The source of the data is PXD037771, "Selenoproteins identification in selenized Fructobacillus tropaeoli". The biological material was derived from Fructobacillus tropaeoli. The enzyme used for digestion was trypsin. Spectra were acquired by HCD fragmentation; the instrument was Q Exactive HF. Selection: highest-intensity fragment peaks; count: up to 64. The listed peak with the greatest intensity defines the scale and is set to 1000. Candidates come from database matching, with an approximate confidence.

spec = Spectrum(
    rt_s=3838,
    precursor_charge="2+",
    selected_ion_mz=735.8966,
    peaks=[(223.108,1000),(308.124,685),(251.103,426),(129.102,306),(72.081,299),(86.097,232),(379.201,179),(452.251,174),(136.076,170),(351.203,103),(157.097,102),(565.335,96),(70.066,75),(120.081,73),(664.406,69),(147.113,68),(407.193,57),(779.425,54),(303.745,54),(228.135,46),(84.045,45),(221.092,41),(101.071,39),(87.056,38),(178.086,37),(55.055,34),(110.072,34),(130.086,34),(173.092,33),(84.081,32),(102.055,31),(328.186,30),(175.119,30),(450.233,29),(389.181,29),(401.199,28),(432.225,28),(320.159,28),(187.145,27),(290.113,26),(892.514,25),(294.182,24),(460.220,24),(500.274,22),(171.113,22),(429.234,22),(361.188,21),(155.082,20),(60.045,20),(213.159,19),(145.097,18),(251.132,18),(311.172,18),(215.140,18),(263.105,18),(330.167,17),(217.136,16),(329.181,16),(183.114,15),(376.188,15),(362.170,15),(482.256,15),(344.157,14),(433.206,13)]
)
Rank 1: SYGVATLDVLTGFK, high
Modified residues: none
Elemental formula: C68H107N15O21
Theoretical neutral mass: 1469.7766 Da
Bonds covered: 11 of 13
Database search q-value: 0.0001
Stretches of unproven order: S1-Y2, A5-T6
Labelled peaks: 223.108 = a2 | 308.124 = b3 | 251.103 = b2 | 129.102 = y1-H2O | 72.081 = imm V | 86.097 = imm L/I | 452.251 = y4 | 136.076 = imm Y | 351.203 = y3 | 157.097 = int GV | 565.335 = y5 | 120.081 = imm F | 664.406 = y6 | 147.113 = y1 | 407.193 = b4 | 779.425 = y7 | 228.135 = int GVA | 221.092 = int YG | 130.086 = y1-NH3 | 173.092 = int AT | 84.081 = imm K-NH3 | 328.186 = int LDV | 389.181 = b4-H2O | 320.159 = int YGV | 187.145 = int TL-CO | 290.113 = b3-H2O | 892.514 = y8 | 294.182 = y2 | 460.220 = b5-H2O | 171.113 = int VA | 429.234 = int TLDV | 155.082 = int AT-H2O | 60.045 = a1 | 213.159 = int VL | 145.097 = int AT-CO | 215.140 = int TL | 330.167 = int TLD | 329.181 = int GVAT